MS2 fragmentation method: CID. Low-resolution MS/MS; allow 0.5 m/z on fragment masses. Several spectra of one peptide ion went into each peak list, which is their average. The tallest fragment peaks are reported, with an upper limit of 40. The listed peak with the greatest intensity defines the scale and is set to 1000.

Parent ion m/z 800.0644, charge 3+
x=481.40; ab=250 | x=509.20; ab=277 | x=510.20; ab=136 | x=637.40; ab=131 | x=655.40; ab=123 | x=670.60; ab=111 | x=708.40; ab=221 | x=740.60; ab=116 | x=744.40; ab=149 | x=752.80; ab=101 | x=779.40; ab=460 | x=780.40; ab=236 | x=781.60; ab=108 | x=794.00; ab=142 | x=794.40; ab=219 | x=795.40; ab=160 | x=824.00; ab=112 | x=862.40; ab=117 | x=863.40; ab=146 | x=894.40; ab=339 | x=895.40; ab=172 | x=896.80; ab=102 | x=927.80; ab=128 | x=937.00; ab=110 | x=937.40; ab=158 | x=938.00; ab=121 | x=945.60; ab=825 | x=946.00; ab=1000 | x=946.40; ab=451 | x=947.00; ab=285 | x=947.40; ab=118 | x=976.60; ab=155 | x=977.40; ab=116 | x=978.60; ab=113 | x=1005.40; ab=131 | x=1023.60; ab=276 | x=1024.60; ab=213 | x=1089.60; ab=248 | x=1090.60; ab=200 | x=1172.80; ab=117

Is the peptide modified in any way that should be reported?
Yes, the peptide has cyclisation to pyroglutamate on Q1.

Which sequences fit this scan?
- Q(pyro)LFHPEQLITGKEDAANNYAR (confidence 99%)

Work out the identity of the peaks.
637.40 = y5, 708.40 = y6, 779.40 = y7, 894.40 = y8, 1023.60 = y9, 655.40 = y12²⁺, 945.60 = y17²⁺, 509.20 = b4, 863.40 = b7, 976.60 = b8, 1089.60 = b9, 752.80 = b13²⁺, 794.40 = prec-H2O³⁺, 780.40 = y7+i, 895.40 = y8+i, 977.40 = b8+i, 1024.60 = y9+i, 1090.60 = b9+i

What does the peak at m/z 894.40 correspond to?
m/z 894.40 is assigned as y8, that is, the last 8 residues (DAANNYAR), charge 1+.